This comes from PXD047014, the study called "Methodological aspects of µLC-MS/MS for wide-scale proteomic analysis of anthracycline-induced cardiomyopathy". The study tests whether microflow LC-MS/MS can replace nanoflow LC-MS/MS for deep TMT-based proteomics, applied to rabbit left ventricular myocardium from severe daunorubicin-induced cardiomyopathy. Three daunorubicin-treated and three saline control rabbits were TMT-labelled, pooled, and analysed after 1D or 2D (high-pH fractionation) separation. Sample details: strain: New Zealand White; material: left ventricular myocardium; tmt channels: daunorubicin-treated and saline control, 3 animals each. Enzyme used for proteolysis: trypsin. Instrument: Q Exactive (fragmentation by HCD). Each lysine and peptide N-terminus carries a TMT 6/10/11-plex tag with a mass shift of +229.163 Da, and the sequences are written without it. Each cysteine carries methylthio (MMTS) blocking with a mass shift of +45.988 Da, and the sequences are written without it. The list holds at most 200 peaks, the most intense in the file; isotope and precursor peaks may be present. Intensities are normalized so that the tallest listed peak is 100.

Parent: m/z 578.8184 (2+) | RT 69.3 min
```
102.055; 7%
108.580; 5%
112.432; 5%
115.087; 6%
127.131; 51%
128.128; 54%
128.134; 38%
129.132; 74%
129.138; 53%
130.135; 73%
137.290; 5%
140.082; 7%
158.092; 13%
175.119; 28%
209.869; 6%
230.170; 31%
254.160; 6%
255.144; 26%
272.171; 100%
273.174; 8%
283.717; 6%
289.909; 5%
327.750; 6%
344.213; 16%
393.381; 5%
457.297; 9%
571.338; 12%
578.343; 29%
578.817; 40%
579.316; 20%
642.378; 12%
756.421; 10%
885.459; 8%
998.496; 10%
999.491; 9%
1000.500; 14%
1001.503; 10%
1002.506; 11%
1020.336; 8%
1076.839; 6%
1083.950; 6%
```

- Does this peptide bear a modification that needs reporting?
  No, none.

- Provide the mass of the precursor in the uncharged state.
  1155.622 Da, calculated as (m/z − 1.00728) × 2.

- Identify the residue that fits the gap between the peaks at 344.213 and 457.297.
  The two peaks differ by 113.084; this matches leucine or isoleucine (L/I), residue mass 113.084.

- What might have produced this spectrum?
  #1 NLNANEPR	99%

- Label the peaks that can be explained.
  102.055 immonium E, 127.131 tag reporter, 128.128 tag reporter, 128.134 tag reporter, 129.132 tag reporter, 129.138 tag reporter, 130.135 tag reporter, 158.092 y1-NH3, 175.119 y1, 230.170 tag ion, 254.160 y2-H2O, 255.144 y2-NH3, 272.171 y2, 273.174 y2 isotope, 344.213 b1, 457.297 b2, 571.338 b3, 578.817 p++, 579.316 p++ isotope, 642.378 b4, 756.421 b5, 885.459 b6

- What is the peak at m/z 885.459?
  mz=885.459; ion=b6; description=the first 6 residues (NLNANE), charge 1+

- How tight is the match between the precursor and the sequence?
  Calc. m/z 578.8172, error +2.0 ppm.